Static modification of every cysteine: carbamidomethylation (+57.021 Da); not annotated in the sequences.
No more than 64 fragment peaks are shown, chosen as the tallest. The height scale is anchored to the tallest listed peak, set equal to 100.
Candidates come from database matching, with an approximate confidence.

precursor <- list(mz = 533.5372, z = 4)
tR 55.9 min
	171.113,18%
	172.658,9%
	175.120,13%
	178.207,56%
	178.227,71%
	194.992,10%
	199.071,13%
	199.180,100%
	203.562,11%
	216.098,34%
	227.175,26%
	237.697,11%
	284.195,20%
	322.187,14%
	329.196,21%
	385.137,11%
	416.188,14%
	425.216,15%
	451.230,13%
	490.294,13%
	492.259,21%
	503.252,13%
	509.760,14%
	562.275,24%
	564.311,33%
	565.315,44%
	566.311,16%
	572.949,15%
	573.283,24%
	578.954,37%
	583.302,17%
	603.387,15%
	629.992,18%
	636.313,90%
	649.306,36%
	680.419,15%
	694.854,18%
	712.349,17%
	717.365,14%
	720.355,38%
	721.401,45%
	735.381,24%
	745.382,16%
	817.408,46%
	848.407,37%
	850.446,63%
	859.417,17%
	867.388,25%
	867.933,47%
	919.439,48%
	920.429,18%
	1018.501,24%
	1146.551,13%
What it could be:
#1 LLGLTGSTK[GG]QVAQASHSYR 0.99
Mods: a diglycine remnant of ubiquitin on K9
Molecular formula: C91H151N29O30
Monoisotopic mass: 2130.1182 Da
Intensity explained: 43%
Backbone bonds with an ion: 15 of 18
From protein: Protein SCO2 homolog, mitochondrial (SCO2, O43819)
Neutral mass: 2130.120 Da
Residues whose order the peaks leave open: G6-S7, S17-Y18
Ions assigned:
| m/z | ion |
|---|---|
| 171.113 | int. LG |
| 175.120 | y1 |
| 199.180 | a2 |
| 227.175 | b2 |
| 284.195 | b3 |
| 416.188 | y7-NH3++ |
| 425.216 | y3 |
| 509.760 | y9++ |
| 562.275 | y4 |
| 578.954 | y15+++ |
| 649.306 | y5 |
| 694.854 | y11++ |
| 720.355 | y6 |
| 745.382 | y12++ |
| 817.408 | y14++ |
| 848.407 | y7 |
| 859.417 | y15-NH3++ |
| 867.933 | y15++ |
| 919.439 | y8 |
| 1018.501 | y9 |
| 1146.551 | y10 |

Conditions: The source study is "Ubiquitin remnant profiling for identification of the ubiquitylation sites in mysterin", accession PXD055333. Origin (species): Homo sapiens. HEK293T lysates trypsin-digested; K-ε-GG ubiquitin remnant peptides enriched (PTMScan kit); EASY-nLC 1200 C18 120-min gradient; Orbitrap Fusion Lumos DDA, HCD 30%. Conditions of this sample: strain: HEK293T; material: cells; genotype: mysterin RZ finger mutant (H4509A) overexpression; extract: K-ε-GG ubiquitin remnant peptide enrichment. The protease used was trypsin. These are HCD spectra acquired on Orbitrap Fusion Lumos.